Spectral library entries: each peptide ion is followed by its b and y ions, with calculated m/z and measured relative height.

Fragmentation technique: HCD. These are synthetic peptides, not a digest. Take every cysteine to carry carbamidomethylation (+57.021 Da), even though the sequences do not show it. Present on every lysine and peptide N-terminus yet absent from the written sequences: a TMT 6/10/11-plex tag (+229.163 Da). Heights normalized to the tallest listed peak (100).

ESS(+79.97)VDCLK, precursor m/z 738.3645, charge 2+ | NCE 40
359.213[77.00] = b1
376.276[100.00] = y1
446.245[24.00] = b2
489.360[23.00] = y2
649.390[87.99] = y3
764.417[25.00] = y4
863.486[12.00] = y5

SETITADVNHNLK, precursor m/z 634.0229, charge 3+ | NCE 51
317.202[21.00] = b1
376.276[48.00] = y1
446.245[62.99] = b2
489.360[28.00] = y2
547.292[100.00] = b3
603.403[22.00] = y3
660.377[34.01] = b4
740.462[2.00] = y4
761.424[16.00] = b5
832.461[5.00] = b6
947.488[31.01] = b7
1046.557[1.00] = b8
1160.600[1.00] = b9

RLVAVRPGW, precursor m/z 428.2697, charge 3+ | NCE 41
193.639[64.01] = b1²⁺
205.097[18.01] = y1
250.181[11.00] = b2²⁺
262.119[25.00] = y2
299.716[17.00] = b3²⁺
335.234[60.99] = b4²⁺
359.171[60.01] = y3
384.768[40.99] = b5²⁺
386.271[15.00] = b1
515.273[22.00] = y4
614.341[45.00] = y5
669.461[40.99] = b4
685.378[100.00] = y6
768.529[21.00] = b5
784.446[31.01] = y7
897.531[21.00] = y8

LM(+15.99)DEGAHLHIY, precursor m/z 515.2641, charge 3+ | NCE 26
182.081[14.00] = y1
295.165[11.00] = y2
341.687[5.00] = y5²⁺
343.254[2.00] = b1
377.206[1.00] = y6²⁺
405.716[9.00] = y7²⁺
432.224[4.00] = y3
470.238[11.00] = y8²⁺
490.290[5.00] = b2
500.242[21.00] = b7²⁺
545.308[3.00] = y4
556.784[18.99] = b8²⁺
605.317[24.00] = b3
625.313[100.00] = b9²⁺
681.856[14.00] = b10²⁺
682.367[15.00] = y5
734.359[5.00] = b4
753.404[2.00] = y6
791.381[7.00] = b5
810.426[7.00] = y7
862.418[8.00] = b6
999.477[4.00] = b7
1112.561[12.00] = b8